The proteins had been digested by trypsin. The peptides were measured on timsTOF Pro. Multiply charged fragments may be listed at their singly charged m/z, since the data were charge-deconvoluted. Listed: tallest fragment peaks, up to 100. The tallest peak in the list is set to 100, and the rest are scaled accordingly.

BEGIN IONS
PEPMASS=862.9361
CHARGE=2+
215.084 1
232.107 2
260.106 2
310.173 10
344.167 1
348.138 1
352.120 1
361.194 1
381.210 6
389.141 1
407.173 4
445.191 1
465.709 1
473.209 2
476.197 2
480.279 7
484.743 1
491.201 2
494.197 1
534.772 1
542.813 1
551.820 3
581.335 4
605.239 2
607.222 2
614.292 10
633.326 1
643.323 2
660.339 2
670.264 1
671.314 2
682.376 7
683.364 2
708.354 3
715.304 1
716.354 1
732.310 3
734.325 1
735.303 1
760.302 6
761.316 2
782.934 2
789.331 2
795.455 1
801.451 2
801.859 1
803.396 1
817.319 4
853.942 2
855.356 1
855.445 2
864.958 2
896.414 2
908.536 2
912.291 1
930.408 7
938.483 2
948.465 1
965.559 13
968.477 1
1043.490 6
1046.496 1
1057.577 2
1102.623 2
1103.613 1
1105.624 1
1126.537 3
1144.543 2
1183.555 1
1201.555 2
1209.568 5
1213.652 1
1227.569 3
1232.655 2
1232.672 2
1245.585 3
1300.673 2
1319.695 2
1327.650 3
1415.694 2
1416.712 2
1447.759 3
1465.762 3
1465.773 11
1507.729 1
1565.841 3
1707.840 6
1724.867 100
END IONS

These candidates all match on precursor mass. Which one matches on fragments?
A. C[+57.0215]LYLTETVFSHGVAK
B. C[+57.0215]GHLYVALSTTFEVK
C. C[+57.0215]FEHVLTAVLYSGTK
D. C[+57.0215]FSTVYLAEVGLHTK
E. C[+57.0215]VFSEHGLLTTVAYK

Option E, C[+57.0215]VFSEHGLLTTVAYK. A count of matched b and y ions gives 2 for A, 1 for B, 1 for C, 2 for D and 23 for E.

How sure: very strong
Fragment assignments:
m/z 310.17: y2 +YK
m/z 381.21: y3 +A
m/z 480.28: y4 +V
m/z 581.34: y5 +T
m/z 682.38: y6 +T
m/z 795.46: y7 +L
m/z 908.54: y8 +L
m/z 965.56: y9 +G
m/z 1102.62: y10 +H
m/z 551.82: y10++
m/z 1465.77: y13 +FSE
m/z 782.93: y14++ +V
m/z 260.11: b2 +C[+57.0215]V
m/z 407.17: b3 +F
m/z 760.30: b6 +SEH
m/z 817.32: b7 +G
m/z 930.41: b8 +L
m/z 465.71: b8++
m/z 1043.49: b9 +L
m/z 1144.54: b10 +T
m/z 1245.59: b11 +T
m/z 1415.69: b13 +VA
m/z 708.35: b13++
m/z 542.81: y10-H2O++
m/z 1213.65: y11-H2O
m/z 1300.67: y12-H2O
m/z 1447.76: y13-H2O
m/z 476.20: b4-H2O
m/z 605.24: b5-H2O
m/z 1126.54: b10-H2O
m/z 1227.57: b11-H2O
m/z 614.29: b11-H2O++
m/z 232.11: a2
m/z 732.31: a6
m/z 789.33: a7
m/z 853.94: p-H2O++
m/z 1724.87: p